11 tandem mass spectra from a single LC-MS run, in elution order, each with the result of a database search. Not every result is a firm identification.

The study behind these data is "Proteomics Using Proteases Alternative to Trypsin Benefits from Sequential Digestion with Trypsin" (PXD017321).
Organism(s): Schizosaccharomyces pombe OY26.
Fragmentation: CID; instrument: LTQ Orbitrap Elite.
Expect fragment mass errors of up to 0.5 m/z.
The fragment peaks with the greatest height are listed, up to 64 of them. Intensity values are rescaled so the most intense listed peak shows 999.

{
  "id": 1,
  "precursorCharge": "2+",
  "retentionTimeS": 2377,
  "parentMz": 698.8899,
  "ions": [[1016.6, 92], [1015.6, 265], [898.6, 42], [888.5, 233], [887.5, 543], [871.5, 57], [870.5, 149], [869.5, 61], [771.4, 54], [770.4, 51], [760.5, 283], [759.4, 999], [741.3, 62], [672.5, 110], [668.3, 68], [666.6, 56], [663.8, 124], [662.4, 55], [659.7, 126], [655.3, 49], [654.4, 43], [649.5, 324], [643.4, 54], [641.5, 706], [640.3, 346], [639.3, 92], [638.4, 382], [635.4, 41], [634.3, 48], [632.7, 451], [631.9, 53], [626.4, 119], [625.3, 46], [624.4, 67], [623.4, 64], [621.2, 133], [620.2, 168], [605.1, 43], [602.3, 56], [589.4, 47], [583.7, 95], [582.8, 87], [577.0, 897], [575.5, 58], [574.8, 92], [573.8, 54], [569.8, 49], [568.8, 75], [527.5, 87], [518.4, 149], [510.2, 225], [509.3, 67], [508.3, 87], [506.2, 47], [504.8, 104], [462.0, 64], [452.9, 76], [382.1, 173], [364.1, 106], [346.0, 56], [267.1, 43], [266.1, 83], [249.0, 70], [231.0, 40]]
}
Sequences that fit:
1) DEHKQPRKFLV	0.99
Peak identities: 506.2 = y4, 662.4 = y5, 759.4 = y6, 887.5 = y7, 1015.6 = y8, 508.3 = y8^2, 577.0 = y9^2, 641.5 = y10^2, 382.1 = b3, 510.2 = b4, 638.4 = b5, 583.7 = b9^2, 640.3 = b10^2, 869.5 = y7-H2O, 870.5 = y7-NH3, 364.1 = b3-H2O, 620.2 = b5-H2O, 639.3 = b5 iso1, 760.5 = y6 iso1, 871.5 = y7-NH3 iso1, 888.5 = y7 iso1, 1016.6 = y8 iso1

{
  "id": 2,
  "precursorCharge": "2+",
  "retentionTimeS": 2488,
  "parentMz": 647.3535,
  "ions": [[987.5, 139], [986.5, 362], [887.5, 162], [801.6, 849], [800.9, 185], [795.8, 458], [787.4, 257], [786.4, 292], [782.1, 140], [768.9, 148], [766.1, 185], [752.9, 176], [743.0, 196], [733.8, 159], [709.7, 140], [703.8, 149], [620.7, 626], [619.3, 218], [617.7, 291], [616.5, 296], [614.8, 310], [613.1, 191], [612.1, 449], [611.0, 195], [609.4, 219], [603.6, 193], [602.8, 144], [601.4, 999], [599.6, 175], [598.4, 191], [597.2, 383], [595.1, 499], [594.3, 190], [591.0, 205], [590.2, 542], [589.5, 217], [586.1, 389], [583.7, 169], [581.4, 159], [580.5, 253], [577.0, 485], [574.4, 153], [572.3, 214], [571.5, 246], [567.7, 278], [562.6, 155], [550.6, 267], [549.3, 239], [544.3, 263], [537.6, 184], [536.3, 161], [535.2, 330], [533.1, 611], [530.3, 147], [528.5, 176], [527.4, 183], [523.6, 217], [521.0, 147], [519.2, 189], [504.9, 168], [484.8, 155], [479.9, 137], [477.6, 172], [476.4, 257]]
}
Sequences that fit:
1) DVRKSTVTVTTS	0.95
Peak identities: 590.2 = y11^2, 786.4 = b7, 887.5 = b8, 986.5 = b9, 987.5 = b9 iso1

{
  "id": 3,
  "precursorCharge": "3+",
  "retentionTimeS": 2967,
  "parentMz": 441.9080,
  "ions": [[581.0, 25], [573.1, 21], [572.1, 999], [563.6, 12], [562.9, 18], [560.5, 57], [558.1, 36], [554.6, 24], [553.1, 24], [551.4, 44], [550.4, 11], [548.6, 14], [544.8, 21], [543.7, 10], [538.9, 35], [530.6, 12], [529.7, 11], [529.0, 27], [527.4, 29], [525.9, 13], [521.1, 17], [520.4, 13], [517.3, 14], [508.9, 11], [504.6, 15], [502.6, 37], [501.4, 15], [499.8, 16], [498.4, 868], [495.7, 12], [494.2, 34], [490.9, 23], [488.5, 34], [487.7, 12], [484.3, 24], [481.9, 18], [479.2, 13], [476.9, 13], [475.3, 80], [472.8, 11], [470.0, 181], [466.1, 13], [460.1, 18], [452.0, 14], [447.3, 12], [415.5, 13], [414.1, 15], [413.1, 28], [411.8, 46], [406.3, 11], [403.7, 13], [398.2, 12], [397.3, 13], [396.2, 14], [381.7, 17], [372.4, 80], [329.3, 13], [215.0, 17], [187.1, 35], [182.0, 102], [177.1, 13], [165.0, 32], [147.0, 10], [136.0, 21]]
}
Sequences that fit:
1) GFGKKKVSYFY	0.85
Peak identities: 182.0 = y1, 560.5 = y9^2, 498.4 = b9^2, 572.1 = b10^2, 475.3 = y3-NH3, 187.1 = b2-H2O, 372.4 = b4-H2O, 136.0 = imm. Y

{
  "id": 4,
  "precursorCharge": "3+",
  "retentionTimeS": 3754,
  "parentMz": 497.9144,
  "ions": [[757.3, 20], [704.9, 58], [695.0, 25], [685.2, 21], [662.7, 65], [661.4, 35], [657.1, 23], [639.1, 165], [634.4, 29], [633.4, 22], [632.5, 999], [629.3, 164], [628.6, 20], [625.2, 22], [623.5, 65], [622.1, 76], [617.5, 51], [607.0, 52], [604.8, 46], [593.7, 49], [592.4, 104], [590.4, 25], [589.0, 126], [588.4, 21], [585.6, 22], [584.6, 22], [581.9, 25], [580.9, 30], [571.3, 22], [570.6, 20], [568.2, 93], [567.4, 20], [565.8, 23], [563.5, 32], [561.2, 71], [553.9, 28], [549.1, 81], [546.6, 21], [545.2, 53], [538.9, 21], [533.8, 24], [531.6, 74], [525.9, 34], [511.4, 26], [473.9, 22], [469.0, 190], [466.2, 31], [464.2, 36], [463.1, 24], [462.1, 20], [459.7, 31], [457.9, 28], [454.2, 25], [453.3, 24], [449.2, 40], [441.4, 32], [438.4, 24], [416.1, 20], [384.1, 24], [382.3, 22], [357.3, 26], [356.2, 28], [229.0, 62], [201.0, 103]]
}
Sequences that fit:
1) DLSDADRITKEASA	0.65
Peak identities: 589.0 = y11^2, 632.5 = y12^2, 229.0 = b2, 201.0 = a2

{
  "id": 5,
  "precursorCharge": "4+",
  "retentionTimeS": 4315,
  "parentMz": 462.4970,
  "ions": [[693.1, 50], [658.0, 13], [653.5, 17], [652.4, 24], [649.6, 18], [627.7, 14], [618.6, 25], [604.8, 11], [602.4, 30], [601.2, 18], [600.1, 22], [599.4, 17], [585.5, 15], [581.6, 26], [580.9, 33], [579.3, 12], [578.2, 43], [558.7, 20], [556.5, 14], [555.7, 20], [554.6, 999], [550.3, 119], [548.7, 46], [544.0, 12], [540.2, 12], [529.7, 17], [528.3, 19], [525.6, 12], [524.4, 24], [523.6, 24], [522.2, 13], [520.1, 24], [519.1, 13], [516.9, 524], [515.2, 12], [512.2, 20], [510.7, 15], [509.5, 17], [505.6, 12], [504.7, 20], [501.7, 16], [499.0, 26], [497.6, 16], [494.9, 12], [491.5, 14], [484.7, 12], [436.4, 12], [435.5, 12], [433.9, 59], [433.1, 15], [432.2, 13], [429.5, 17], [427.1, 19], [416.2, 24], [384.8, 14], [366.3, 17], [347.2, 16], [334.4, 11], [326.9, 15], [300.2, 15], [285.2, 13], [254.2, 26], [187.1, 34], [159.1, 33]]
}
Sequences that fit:
1) DALYSHITRQSIDSLK	0.95
Peak identities: 580.9 = y10^2, 516.9 = y13^3, 554.6 = y14^3, 187.1 = b2, 550.3 = b5, 159.1 = a2

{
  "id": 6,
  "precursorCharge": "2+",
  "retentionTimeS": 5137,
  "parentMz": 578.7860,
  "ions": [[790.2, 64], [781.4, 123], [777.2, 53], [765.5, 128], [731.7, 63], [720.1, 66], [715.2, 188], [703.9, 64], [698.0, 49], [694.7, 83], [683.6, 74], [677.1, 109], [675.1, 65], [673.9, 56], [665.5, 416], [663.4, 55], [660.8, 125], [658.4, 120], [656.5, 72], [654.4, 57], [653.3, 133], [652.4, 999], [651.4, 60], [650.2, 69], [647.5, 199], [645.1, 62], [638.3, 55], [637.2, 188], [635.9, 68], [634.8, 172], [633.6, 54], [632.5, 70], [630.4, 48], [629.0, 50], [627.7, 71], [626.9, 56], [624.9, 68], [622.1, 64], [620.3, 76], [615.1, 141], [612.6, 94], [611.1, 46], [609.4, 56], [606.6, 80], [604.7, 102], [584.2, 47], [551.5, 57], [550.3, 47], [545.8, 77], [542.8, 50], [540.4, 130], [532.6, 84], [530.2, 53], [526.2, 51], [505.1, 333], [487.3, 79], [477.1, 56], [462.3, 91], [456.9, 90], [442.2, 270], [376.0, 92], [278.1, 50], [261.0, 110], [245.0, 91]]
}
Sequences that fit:
1) DEMEPLPRGL	0.95
Peak identities: 442.2 = y4, 652.4 = y6, 781.4 = y7, 456.9 = y8^2, 245.0 = b2, 376.0 = b3, 505.1 = b4, 715.2 = b6, 584.2 = b5-H2O, 477.1 = a4, 653.3 = y6 iso1

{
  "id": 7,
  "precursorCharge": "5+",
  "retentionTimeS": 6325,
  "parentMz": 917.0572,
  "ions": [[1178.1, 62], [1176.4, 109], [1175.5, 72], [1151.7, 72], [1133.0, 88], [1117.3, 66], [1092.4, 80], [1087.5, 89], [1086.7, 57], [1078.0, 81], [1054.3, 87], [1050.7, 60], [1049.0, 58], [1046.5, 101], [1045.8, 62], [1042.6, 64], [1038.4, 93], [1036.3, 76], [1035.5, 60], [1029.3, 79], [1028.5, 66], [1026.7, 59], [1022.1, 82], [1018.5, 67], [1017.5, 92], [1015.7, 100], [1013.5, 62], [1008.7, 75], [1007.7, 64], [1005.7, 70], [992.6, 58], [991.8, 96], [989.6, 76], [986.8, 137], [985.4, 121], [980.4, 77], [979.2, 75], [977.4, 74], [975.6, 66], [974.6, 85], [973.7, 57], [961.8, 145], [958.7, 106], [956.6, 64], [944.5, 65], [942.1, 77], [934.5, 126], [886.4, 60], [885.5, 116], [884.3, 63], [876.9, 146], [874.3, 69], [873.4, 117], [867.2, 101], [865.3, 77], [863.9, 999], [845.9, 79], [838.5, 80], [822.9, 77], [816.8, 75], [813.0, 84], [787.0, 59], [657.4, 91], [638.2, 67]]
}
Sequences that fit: none found

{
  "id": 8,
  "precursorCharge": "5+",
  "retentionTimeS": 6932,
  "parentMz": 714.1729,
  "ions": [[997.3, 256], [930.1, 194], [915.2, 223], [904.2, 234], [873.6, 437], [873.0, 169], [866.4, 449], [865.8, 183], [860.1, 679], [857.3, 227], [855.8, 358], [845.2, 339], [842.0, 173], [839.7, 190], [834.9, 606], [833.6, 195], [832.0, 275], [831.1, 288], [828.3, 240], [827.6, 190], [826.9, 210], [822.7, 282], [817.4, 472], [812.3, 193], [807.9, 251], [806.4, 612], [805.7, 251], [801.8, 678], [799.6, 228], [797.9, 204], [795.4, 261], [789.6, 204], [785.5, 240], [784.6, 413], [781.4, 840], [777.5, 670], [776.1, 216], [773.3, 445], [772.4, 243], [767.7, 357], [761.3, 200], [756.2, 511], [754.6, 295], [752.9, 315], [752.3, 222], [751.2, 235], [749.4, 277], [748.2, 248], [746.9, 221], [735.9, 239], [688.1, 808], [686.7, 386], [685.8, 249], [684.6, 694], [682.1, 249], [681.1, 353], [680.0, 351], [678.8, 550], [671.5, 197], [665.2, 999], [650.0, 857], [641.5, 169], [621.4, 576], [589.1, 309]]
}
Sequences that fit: no reliable match

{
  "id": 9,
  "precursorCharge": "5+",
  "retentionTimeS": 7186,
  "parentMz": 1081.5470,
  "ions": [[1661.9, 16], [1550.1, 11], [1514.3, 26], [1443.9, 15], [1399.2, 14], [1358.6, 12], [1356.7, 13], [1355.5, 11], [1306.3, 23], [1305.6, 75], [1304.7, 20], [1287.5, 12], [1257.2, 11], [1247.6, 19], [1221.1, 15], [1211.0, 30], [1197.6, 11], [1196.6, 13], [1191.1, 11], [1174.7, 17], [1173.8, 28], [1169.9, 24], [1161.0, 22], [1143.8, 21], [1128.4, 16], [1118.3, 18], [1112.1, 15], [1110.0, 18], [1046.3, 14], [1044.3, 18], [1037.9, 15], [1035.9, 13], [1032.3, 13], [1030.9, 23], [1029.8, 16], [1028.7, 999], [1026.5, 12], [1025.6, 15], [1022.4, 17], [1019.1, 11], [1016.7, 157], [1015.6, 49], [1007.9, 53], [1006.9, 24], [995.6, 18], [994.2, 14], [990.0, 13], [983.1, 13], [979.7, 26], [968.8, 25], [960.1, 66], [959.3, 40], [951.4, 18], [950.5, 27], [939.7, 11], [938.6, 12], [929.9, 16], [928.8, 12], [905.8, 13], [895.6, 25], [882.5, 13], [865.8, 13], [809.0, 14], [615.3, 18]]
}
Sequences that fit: unknown

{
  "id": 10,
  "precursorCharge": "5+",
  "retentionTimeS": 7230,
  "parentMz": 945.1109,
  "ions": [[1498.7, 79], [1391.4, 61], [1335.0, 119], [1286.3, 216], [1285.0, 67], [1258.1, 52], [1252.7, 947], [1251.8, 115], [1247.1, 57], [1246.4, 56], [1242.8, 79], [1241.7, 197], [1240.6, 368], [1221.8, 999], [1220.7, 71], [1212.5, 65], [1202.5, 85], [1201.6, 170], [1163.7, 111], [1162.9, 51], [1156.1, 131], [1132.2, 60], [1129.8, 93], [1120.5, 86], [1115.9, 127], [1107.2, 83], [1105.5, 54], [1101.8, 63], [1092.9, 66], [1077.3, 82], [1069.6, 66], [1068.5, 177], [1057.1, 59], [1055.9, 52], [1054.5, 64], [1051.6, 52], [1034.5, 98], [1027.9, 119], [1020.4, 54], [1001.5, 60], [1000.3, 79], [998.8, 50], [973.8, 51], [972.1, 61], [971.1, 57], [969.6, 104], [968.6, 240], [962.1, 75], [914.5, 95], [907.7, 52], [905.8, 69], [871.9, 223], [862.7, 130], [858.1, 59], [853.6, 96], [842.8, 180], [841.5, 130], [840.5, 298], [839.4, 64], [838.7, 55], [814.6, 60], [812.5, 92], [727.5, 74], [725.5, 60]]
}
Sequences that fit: unassigned

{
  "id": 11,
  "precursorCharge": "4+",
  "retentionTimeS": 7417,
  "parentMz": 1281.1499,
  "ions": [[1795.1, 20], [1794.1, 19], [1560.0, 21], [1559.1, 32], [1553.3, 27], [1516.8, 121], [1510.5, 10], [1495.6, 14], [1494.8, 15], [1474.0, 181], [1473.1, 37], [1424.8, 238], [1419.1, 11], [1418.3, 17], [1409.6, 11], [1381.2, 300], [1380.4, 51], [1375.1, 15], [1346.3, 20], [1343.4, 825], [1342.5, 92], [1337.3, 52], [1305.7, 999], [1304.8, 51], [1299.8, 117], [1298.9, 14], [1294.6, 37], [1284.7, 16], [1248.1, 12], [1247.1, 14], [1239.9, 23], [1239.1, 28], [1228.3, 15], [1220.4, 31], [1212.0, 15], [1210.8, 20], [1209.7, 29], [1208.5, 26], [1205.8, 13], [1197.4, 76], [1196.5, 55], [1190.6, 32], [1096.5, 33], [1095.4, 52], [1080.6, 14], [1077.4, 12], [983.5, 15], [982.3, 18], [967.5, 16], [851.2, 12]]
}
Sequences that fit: none found